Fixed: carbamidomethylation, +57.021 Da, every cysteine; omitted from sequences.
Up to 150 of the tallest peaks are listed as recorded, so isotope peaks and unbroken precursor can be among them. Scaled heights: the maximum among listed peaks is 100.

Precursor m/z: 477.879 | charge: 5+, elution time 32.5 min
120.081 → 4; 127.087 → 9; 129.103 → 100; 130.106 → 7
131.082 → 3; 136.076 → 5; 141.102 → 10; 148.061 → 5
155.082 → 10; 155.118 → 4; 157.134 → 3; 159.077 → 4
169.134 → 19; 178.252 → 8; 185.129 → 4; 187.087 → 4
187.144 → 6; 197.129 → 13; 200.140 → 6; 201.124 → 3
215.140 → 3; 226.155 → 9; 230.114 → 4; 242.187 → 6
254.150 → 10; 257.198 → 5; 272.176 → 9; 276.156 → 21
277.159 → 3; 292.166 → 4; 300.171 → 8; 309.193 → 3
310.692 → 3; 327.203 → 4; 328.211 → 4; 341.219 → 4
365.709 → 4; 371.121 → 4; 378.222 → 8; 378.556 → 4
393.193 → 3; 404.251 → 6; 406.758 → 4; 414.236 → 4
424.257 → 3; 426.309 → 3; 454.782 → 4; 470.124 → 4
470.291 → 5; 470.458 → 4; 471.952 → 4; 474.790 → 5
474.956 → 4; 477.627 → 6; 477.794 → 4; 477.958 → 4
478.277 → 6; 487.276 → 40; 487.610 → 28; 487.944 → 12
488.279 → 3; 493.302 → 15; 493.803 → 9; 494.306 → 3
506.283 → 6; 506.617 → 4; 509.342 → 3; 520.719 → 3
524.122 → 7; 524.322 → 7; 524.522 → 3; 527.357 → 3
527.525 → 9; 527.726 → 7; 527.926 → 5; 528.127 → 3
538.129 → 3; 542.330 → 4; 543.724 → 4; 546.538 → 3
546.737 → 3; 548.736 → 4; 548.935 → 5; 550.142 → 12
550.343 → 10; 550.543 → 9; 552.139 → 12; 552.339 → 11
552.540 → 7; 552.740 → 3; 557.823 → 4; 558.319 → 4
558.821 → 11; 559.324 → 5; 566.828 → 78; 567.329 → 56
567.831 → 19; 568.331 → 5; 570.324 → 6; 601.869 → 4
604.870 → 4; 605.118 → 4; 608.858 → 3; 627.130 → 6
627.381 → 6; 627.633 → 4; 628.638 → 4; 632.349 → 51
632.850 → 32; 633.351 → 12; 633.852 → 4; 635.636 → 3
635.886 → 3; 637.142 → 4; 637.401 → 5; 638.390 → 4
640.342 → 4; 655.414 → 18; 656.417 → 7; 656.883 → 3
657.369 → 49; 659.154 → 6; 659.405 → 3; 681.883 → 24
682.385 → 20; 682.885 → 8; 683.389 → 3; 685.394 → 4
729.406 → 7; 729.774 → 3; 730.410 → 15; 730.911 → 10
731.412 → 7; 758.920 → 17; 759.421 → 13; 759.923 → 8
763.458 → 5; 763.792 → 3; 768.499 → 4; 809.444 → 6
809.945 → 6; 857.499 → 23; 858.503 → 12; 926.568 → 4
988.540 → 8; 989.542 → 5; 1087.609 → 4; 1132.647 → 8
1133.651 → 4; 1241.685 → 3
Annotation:
immonium Y	136.076
y1	148.061
b3-H2O²⁺	169.134
b2	242.187
GPV internal	254.150
y2	276.156
y2 isotope	277.159
b6²⁺	328.211
y9³⁺	378.222
y9³⁺ isotope	378.556
y3	404.251
LATQ internal	414.236
b4	426.309
b9-H2O²⁺	454.782
y12³⁺	487.276
y12³⁺ isotope	487.610
y12³⁺ 2nd isotope	487.944
y12³⁺ 3rd isotope	488.279
y13³⁺	506.283
y13³⁺ isotope	506.617
b5-H2O	509.342
b5	527.357
y9-H2O²⁺	557.823
y9-NH3²⁺	558.319
y9²⁺	566.828
y9²⁺ isotope	567.329
y9²⁺ 2nd isotope	567.831
y9²⁺ 3rd isotope	568.331
y10²⁺	632.349
y10²⁺ isotope	632.850
y10²⁺ 2nd isotope	633.351
y10²⁺ 3rd isotope	633.852
b6-H2O	637.401
b6-NH3	638.390
b6	655.414
b6 isotope	656.417
y11²⁺	681.883
y11²⁺ isotope	682.385
y11²⁺ 2nd isotope	682.885
y11²⁺ 3rd isotope	683.389
PVRNVY internal	729.406
y12²⁺	730.410
y12²⁺ isotope	730.911
y12²⁺ 2nd isotope	731.412
y13²⁺	758.920
y13²⁺ isotope	759.421
y13²⁺ 2nd isotope	759.923
b7	768.499
y14²⁺	809.444
y14²⁺ isotope	809.945
b9	926.568
y9	1132.647
y9 isotope	1133.651
Peptide matches:
* LKLATQLTGPVMPVRNVYKKE: confident, 98%
Elemental formula: C108H185N29O29S
Monoisotopic mass: 2384.3614 Da
Matched intensity: 49%
Species: Homo sapiens
Precursor neutral mass: 2384.359 Da
Stretches of unproven order: L1-K2, L3-A4, P13-Y18

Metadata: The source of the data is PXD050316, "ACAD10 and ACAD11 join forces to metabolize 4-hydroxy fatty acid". Sample species: Homo sapiens. Conditions of this sample: material: cell lysate affinity pull-down; extract: anti-HA pull-down. The protease here was Glu-C. Spectra were recorded on Orbitrap Fusion Lumos using HCD fragmentation.